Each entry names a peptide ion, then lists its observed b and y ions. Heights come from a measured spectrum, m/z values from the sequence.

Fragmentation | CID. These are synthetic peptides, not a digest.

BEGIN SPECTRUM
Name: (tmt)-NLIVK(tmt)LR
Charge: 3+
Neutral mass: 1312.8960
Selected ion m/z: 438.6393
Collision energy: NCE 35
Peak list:
175.119=25% (y(1)) / 288.203=3% (y(2)) / 323.234=3% (y(3)^2+) / 344.213=8% (b(1)) / 372.768=6% (y(4)^2+) / 457.297=24% (b(2)) / 485.852=7% (y(6)^2+) / 513.857=100% (b(5)^2+) / 570.381=95% (b(3)) / 645.461=4% (y(3)) /
669.450=4% (b(4)) / 744.529=2% (y(4))
END SPECTRUM

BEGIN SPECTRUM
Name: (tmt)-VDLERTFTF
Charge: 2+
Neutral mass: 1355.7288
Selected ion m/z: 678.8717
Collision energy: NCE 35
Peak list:
267.134=6% (y(2)) / 329.239=13% (b(1)) / 400.701=1% (y(6)^2+) / 421.750=18% (b(5)^2+) / 444.266=87% (b(2)) / 472.274=7% (b(6)^2+) / 514.756=3% (y(8)^2+) / 545.808=14% (b(7)^2+) / 557.350=16% (b(3)) / 596.332=28% (b(8)^2+) /
671.351=20% (y(5)) / 686.392=27% (b(4)) / 800.394=14% (y(6)) / 842.493=3% (b(5)) / 913.478=100% (y(7)) / 943.541=1% (b(6)) / 1028.505=38% (y(8)) / 1090.609=3% (b(7))
END SPECTRUM

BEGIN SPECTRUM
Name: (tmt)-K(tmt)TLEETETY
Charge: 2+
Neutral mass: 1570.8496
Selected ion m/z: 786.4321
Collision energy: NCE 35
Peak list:
283.129=3% (y(2)) / 465.805=15% (b(4)^2+) / 513.219=1% (y(4)) / 530.326=24% (b(5)^2+) / 580.850=22% (b(6)^2+) / 587.428=8% (b(1)) / 645.371=100% (b(7)^2+) / 688.476=3% (b(2)) / 695.895=81% (b(8)^2+) / 771.304=2% (y(6)) /
801.560=2% (b(3)) / 930.602=6% (b(4)) / 1059.645=6% (b(5)) / 1160.693=4% (b(6)) / 1289.735=5% (b(7))
END SPECTRUM

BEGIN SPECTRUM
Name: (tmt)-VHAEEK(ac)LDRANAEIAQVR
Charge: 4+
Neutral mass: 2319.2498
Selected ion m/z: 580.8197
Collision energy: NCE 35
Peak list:
175.119=4% (y(1)) / 201.627=4% (y(3)^2+) / 233.652=13% (b(2)^2+) / 237.145=2% (y(4)^2+) / 269.171=10% (b(3)^2+) / 274.187=8% (y(2)) / 293.687=4% (y(5)^2+) / 322.513=2% (b(6)^3+) / 329.239=15% (b(1)) / 333.692=38% (b(4)^2+) /
376.548=28% (y(10)^3+) / 393.727=3% (y(7)^2+) / 398.214=17% (b(5)^2+) / 398.550=8% (b(8)^3+) / 402.246=22% (y(3)) / 414.890=3% (y(11)^3+) / 450.749=9% (y(8)^2+) / 452.585=2% (y(12)^3+) / 466.298=56% (b(2)) / 473.283=87% (y(4)) /
474.263=38% (b(10)^3+) / 483.266=53% (b(6)^2+) / 486.267=3% (y(9)^2+) / 509.286=6% (y(13)^3+) / 512.277=50% (b(11)^3+) / 535.956=67% (b(12)^3+) / 537.335=29% (b(3)) / 539.808=14% (b(7)^2+) / 552.301=22% (y(14)^3+) / 564.318=37% (y(10)^2+) /
586.367=33% (y(5)) / 595.315=3% (y(15)^3+) / 597.322=3% (b(8)^2+) / 616.665=18% (b(14)^3+) / 618.994=6% (y(16)^3+) / 621.831=42% (y(11)^2+) / 640.344=7% (b(15)^3+) / 664.680=3% (y(17)^3+) / 666.377=17% (b(4)) / 675.372=10% (b(9)^2+) /
678.373=88% (y(12)^2+) / 683.031=3% (b(16)^3+) / 710.891=13% (b(10)^2+) / 715.410=23% (y(6)) / 716.053=9% (b(17)^3+) / 763.426=53% (y(13)^2+) / 767.912=36% (b(11)^2+) / 786.447=11% (y(7)) / 795.420=8% (b(5)) / 803.431=31% (b(12)^2+) /
827.947=61% (y(14)^2+) / 867.952=100% (b(13)^2+) / 892.469=24% (y(15)^2+) / 900.490=3% (y(8)) / 924.494=9% (b(14)^2+) / 927.987=6% (y(16)^2+) / 960.013=3% (b(15)^2+) / 965.525=1% (b(6)) / 971.527=2% (y(9)) / 1024.042=2% (b(16)^2+)
END SPECTRUM

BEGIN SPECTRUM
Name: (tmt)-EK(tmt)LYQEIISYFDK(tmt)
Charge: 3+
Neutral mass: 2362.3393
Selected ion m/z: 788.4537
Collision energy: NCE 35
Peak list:
359.213=3% (b(1)) / 376.276=19% (y(1)) / 415.281=3% (b(3)^2+) / 491.303=11% (y(2)) / 638.371=26% (y(3)) / 681.905=100% (b(7)^2+) / 716.471=2% (b(2)) / 738.447=79% (b(8)^2+) / 767.903=1% (y(10)^2+) / 801.434=16% (y(4)) /
829.555=1% (b(3)) / 863.495=5% (b(10)^2+) / 888.466=38% (y(5)) / 937.029=4% (b(11)^2+) / 992.618=2% (b(4)) / 994.543=11% (b(12)^2+) / 1001.551=19% (y(6)) / 1003.074=10% (y(12)^2+) / 1114.635=5% (y(7)) / 1120.677=2% (b(5)) /
1243.677=2% (y(8)) / 1249.719=2% (b(6)) / 1362.803=2% (b(7)) / 1371.736=1% (y(9))
END SPECTRUM

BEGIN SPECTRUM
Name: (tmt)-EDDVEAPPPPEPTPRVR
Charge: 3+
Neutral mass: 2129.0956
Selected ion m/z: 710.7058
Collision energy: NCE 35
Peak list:
264.174=2% (y(4)^2+) / 359.213=2% (b(1)) / 363.224=20% (y(6)^2+) / 474.240=13% (b(2)) / 476.272=6% (y(8)^2+) / 524.799=22% (y(9)^2+) / 527.341=3% (y(4)) / 573.325=30% (y(10)^2+) / 589.267=52% (b(3)) / 621.851=63% (y(11)^2+) /
628.389=1% (y(5)) / 657.370=46% (y(12)^2+) / 688.335=13% (b(4)) / 725.442=15% (y(6)) / 771.425=38% (y(14)^2+) / 817.378=61% (b(5)) / 828.939=18% (y(15)^2+) / 854.484=2% (y(7)) / 886.452=2% (y(16)^2+) / 888.415=100% (b(6)) /
928.965=5% (b(15)^2+) / 951.537=20% (y(8)) / 978.499=13% (b(16)^2+) / 985.468=10% (b(7)) / 1048.590=22% (y(9)) / 1082.520=1% (b(8)) / 1145.643=11% (y(10)) / 1242.695=1% (y(11)) / 1405.668=5% (b(11))
END SPECTRUM

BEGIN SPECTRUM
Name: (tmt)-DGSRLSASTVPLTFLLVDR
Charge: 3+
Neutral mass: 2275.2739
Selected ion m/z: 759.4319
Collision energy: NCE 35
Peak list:
323.180=4% (b(4)^2+) / 345.197=7% (b(1)) / 379.722=2% (b(5)^2+) / 389.214=4% (y(3)) / 402.219=1% (b(2)) / 423.238=3% (b(6)^2+) / 432.253=1% (y(7)^2+) / 458.756=5% (b(7)^2+) / 488.795=4% (y(8)^2+) / 489.251=3% (b(3)) /
502.298=16% (y(4)) / 537.321=11% (y(9)^2+) / 552.796=37% (b(9)^2+) / 586.856=4% (y(10)^2+) / 602.330=78% (b(10)^2+) / 615.382=11% (y(5)) / 637.379=2% (y(11)^2+) / 645.352=2% (b(4)) / 650.857=17% (b(11)^2+) / 680.895=3% (y(12)^2+) /
707.399=15% (b(12)^2+) / 716.414=5% (y(13)^2+) / 762.451=9% (y(6)) / 831.457=17% (b(14)^2+) / 845.468=2% (b(6)) / 863.499=30% (y(7)) / 887.999=35% (b(15)^2+) / 894.523=1% (y(16)^2+) / 916.505=2% (b(7)) / 938.039=2% (y(17)^2+) /
944.541=13% (b(16)^2+) / 966.549=17% (y(18)^2+) / 976.583=11% (y(8)) / 994.075=7% (b(17)^2+) / 1003.537=2% (b(8)) / 1051.588=68% (b(18)^2+) / 1073.635=100% (y(9)) / 1104.585=8% (b(9)) / 1172.704=6% (y(10)) / 1203.653=27% (b(10)) /
1273.751=3% (y(11)) / 1360.783=4% (y(12)) / 1413.790=1% (b(12)) / 1431.821=1% (y(13)) / 1518.853=1% (y(14)) / 1631.937=2% (y(15))
END SPECTRUM

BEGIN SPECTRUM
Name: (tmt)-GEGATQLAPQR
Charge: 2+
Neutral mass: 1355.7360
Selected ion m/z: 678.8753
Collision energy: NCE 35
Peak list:
287.192=8% (b(1)) / 303.178=1% (y(2)) / 400.230=24% (y(3)) / 416.234=23% (b(2)) / 471.267=17% (y(4)) / 473.256=11% (b(3)) / 544.293=17% (b(4)) / 584.352=13% (y(5)) / 645.341=13% (b(5)) / 712.410=8% (y(6)) /
773.399=42% (b(6)) / 813.458=14% (y(7)) / 884.495=6% (y(8)) / 886.483=55% (b(7)) / 941.516=41% (y(9)) / 957.520=100% (b(8)) / 1054.573=1% (b(9)) / 1070.559=8% (y(10)) / 1182.632=15% (b(10))
END SPECTRUM